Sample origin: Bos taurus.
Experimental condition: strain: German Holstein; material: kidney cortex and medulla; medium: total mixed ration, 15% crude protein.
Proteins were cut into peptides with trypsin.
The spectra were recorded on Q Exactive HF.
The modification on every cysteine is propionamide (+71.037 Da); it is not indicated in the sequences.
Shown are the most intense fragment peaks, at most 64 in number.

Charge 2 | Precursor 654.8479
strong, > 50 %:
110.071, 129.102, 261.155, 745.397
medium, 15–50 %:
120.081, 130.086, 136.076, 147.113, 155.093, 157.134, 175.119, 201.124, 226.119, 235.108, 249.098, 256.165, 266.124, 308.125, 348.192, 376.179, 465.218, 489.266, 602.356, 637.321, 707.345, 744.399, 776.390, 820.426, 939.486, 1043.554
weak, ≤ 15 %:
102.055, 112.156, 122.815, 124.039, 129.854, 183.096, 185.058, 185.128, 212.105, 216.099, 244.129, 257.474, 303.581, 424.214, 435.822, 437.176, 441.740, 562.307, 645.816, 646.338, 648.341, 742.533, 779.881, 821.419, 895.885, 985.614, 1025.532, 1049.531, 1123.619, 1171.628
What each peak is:
mz,ion
102.055,imm E
110.071,imm H
129.102,y1-H2O
130.086,y1-NH3
147.113,y1
157.134,AL-CO internal
185.128,AL internal
244.129,y2-NH3
249.098,b2-NH3
261.155,y2
266.124,b2
376.179,y3
465.218,b4
489.266,y4
602.356,y5
646.338,parent-NH3++
707.345,b6
820.426,b7
1171.628,y10
Potential peptides:
- HQQALEILDNK, very high
Modified residues: none; Precursor error: -1.6 ppm; Explained intensity: 48%; Bonds covered: 8 of 10; From protein: Secernin-3 (SCRN3, Q17QS0); Location: 355-365; Organism: Bos taurus